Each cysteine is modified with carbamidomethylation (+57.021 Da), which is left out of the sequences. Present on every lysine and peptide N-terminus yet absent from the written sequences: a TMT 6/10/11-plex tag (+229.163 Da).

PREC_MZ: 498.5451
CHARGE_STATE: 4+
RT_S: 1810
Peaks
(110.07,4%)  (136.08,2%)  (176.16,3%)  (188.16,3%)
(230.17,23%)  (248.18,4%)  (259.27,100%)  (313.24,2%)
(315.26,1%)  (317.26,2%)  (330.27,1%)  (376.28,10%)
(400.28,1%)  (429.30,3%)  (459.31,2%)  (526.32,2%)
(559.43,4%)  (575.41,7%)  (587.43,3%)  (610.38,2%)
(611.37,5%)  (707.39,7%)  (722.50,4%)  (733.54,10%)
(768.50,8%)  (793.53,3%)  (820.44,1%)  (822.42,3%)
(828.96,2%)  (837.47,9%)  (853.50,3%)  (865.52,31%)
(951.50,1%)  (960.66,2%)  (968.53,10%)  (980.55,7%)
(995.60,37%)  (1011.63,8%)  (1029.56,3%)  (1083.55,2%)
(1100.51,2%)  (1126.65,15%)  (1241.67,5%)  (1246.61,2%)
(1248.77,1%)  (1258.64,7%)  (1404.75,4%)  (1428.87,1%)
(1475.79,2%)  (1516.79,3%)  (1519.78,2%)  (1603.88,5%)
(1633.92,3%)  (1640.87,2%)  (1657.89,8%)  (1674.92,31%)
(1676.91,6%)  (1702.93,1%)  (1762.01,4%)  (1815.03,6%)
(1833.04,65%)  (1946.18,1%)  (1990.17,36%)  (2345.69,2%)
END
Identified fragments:
mz,ion
376.28,y1 +K
733.54,y2 +K
1011.63,y4 +YD
1126.65,y5 +D
1241.67,y6 +D
1404.75,y7 +Y
587.43,b1 +K
865.52,b3 +YD
980.55,b4 +D
1258.64,b6 +YD
559.43,a1
722.50,a2
136.08,immonium Y
230.17,cleaved tag
Top hit: KYDDYDKK (0.99)
Elemental formula: C80[13C]16H151N15[15N]4O25
Precursor mass error: -1.7 ppm
Bonds covered: 6 of 7
Protein match: Spore coat protein C (cotC, P07790)
Protein's organism: Bacillus subtilis
Neutral mass: 1990.151 Da
Residues the ladder does not order: Y5-D6

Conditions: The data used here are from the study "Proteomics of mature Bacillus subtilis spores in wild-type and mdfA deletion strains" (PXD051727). Sampled organism(s): Bacillus subtilis PY79. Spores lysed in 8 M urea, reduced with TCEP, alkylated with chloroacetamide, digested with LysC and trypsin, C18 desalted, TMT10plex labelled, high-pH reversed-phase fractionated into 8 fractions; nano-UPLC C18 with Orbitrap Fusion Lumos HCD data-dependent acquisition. Experimental condition: strain: PY79; material: mature spores; extract: high pH reversed-phase peptide fraction; fraction: 4. Cleaved with trypsin.